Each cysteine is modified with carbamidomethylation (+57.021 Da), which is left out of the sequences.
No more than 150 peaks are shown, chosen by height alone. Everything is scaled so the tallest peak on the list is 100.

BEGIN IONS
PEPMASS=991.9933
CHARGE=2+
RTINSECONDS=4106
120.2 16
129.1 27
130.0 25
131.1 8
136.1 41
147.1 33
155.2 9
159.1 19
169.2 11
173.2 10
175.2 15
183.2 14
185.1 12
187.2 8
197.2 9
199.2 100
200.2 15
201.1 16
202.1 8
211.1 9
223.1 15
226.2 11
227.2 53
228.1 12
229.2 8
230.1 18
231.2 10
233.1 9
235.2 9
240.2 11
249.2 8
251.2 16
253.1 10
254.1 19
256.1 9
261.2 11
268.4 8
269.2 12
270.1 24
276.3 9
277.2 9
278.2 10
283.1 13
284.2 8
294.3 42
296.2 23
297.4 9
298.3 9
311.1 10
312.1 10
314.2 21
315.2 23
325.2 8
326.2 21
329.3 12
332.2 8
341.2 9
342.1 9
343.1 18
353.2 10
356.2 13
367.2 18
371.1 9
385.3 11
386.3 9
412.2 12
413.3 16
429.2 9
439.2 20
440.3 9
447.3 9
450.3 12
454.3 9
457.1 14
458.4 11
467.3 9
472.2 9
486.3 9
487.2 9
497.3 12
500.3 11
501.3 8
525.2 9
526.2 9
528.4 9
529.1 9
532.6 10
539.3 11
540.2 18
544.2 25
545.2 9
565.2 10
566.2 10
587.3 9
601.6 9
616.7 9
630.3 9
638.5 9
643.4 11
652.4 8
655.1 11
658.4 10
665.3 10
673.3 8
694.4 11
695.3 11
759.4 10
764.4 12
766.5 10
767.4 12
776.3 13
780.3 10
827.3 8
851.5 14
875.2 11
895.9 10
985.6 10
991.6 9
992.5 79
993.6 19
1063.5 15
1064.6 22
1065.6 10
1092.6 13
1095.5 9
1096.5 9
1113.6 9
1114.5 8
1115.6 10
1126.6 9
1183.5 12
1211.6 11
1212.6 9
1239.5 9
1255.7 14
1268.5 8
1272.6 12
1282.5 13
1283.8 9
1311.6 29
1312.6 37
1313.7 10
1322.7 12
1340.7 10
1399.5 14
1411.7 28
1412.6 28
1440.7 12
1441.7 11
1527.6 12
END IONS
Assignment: IISAASEGGANVFTVSYFK with a sodium ion in place of a proton (+21.982 Da); the site is not settled
P(correct): 90%
Protein: Aspartate--tRNA ligase, cytoplasmic (DARS1, P14868) | Neutral mass: 1981.972 Da
Marked peaks: 147.1 [y1] | 294.3 [y2] | 544.2 [y4] | 643.4 [y5] | 1440.7 [y13] | 1527.6 [y14] | 227.2 [b2] | 314.2 [b3] | 385.3 [b4] | 694.4 [b7] | 1092.6 [b12] | 1239.5 [b13] | 1340.7 [b14] | 129.1 [y1-H2O] | 1272.6 [y12-NH3] | 296.2 [b3-H2O] | 367.2 [b4-H2O] | 525.2 [b6-H2O] | 1322.7 [b14-H2O] | 199.2 [a2] | 1312.6 [a14] | 120.2 [immonium F] | 136.1 [immonium Y] | 545.2 [y4 iso1] | 1441.7 [y13 iso1]

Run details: The biological source of the sample is Homo sapiens. The sample: run type: fraction series; strain: HCCLM3; material: cultured cells; health: hepatocellular carcinoma; medium: DMEM with 10% fetal bovine serum; extract: whole-cell lysate tryptic peptides, high-pH reversed-phase fractionated; fraction: 1. Enzyme used for proteolysis: trypsin. Precursors were fragmented using HCD; instrument: Q Exactive HF. The fragment scans are low resolution (about ±0.5 m/z).